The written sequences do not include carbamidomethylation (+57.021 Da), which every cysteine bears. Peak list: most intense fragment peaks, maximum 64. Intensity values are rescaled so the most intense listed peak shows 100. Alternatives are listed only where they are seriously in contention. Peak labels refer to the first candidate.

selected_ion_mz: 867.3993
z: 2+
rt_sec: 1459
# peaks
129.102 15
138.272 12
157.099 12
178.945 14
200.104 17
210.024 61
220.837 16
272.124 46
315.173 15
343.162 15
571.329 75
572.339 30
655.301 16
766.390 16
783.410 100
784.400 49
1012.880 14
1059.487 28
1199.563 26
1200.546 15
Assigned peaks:
571.33	y6
783.41	y8 +PD
157.10	b2 +VG
272.12	b3 +D
343.16	b4 +A
766.39	y8-NH3
129.10	a2
200.10	AQ internal
Possible identities: {"VGDAQGM[+15.9949]FEPDGGGRPK": "fairly confident, 90%"}
Modified residues: oxidation on M7 | Calculated mass: 1732.7839 Da | Precursor error: +0.1 ppm | Explained intensity: 50% | Observed mass: 1732.784 Da | Residues the ladder does not order: V1-G2, Q5-E9, P10-D11, G12-K17

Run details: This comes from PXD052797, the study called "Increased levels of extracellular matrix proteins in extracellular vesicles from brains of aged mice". Sample from Mus musculus. The study asks how aging changes the amount and protein cargo of extracellular vesicles in the mouse brain. EV fractions were isolated from hemibrains of 4-, 12- and 22-month-old mice (6 per age, both sexes) and profiled by label-free proteomics. Recorded for this sample: strain: C57BL/6J; material: brain extracellular vesicles. For digestion, trypsin was used. The peptides were measured on Q Exactive HF.